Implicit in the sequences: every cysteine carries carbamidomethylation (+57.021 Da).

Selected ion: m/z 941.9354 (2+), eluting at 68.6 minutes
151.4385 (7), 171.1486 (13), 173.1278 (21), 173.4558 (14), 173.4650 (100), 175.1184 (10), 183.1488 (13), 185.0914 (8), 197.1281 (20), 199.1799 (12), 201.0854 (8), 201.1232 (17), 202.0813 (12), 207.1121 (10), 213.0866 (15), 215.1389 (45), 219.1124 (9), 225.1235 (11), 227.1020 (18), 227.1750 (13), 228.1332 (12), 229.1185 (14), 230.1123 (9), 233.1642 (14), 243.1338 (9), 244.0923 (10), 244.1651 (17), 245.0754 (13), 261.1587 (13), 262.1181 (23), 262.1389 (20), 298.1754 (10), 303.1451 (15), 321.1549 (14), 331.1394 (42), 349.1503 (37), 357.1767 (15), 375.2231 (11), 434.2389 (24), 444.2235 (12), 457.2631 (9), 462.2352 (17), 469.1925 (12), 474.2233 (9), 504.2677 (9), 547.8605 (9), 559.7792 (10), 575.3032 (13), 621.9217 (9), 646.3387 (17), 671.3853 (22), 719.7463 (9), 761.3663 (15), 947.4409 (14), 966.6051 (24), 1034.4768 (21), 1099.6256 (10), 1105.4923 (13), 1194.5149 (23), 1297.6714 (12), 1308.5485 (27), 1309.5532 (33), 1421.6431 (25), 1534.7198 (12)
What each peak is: 262.1389 = y2 +DK, 375.2231 = y3 +L, 504.2677 = y4 +E, 575.3032 = y5 +A, 646.3387 = y6 +A, 761.3663 = y7 +D, 947.4409 = y8 +W, 474.2233 = y8++, 1034.4768 = y9 +S, 1194.5149 = y10 +C, 1421.6431 = y12 +LN, 1534.7198 = y13 +L, 202.0813 = b3 +GGS, 349.1503 = b4 +F, 462.2352 = b5 +L, 1308.5485 = b12, 331.1394 = b4-H2O, 444.2235 = b5-H2O, 321.1549 = a4, 434.2389 = a5, 1309.5532 = b12 M+1
Best candidate: GGSFLLNCSWDAAELDK (prob. 0.99)
Modifications: only the fixed ones; Elemental formula: C82H123N21O28S; Bonds covered: 12 of 16; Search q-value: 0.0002; Measured neutral mass: 1881.856 Da; Order not fixed by the main ion series: G1-S3, L6-N7, D16-K17

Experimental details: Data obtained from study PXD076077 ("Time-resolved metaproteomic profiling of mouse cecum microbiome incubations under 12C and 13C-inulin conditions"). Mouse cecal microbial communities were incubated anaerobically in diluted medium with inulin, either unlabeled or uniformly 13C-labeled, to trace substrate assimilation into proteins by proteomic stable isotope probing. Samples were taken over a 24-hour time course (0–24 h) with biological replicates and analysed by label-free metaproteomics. The digestion used trypsin. Instrument and fragmentation method: Orbitrap Fusion, HCD.